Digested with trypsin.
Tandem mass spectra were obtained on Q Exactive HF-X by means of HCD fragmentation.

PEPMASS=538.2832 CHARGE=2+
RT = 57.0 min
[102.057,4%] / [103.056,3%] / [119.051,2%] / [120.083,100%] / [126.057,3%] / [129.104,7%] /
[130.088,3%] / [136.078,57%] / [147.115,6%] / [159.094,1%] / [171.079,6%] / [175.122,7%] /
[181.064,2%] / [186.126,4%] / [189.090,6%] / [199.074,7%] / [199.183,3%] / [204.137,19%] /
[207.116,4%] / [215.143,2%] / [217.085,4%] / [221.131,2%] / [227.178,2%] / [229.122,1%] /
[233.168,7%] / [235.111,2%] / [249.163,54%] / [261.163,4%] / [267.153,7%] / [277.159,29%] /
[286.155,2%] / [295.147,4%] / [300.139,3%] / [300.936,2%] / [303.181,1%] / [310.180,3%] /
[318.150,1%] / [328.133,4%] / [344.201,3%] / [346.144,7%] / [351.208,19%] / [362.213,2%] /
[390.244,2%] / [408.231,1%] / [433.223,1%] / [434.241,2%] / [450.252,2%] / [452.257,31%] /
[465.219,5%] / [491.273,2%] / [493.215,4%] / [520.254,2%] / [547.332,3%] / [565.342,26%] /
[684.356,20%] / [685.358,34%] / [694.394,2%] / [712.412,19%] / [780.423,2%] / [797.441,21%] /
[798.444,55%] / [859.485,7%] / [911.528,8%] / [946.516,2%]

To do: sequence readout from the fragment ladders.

The uncharged mass of the precursor at m/z 538.2832 (2+) is 1074.552 Da.

Beginning at water plus a proton (19.018), read the y ions from the C-terminus:
y1 147.115: +128.097 = K
y2 204.137: +57.022 = G
y3 351.208: +147.071 = F
y4 452.257: +101.049 = T
y5 565.342: +113.085 = L/I
y6 712.412: +147.070 = F
y7 859.485: +147.073 = F
y8 946.516: +87.031 = S
From the end of the y ladder to the whole peptide (MH+): 129.04 = E

ESFFLTFGK, calculated mass 1074.539 Da, is the peptide that was matched. Caveat: nothing in these steps tells L from I.

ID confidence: almost certain
Assigned peaks:
147.12: y1
204.14: y2
351.21: y3
452.26: y4
565.34: y5
712.41: y6
859.49: y7
946.52: y8
217.09: b2
129.10: y1-H2O
130.09: y1-NH3
186.13: y2-H2O
434.24: y4-H2O
547.33: y5-H2O
199.07: b2-H2O
346.14: b3-H2O
493.22: b4-H2O
102.06: a1
189.09: a2
207.12: int(SF-CO)
215.14: int(LT)
233.17: int(FL-CO)
235.11: int(SF)
261.16: int(FL)
267.15: int(FF-CO)
295.15: int(FF)
344.20: int(FLT-H2O)
362.21: int(FLT)
408.23: int(FFL)
120.08: immonium F
Another precursor seems to contribute: YLLFSFQR, 2+, precursor 537.30. Ions: y1 175.12, b2 277.16, y2 303.18, b3 390.24, y3 450.25, y5 684.36, y6 797.44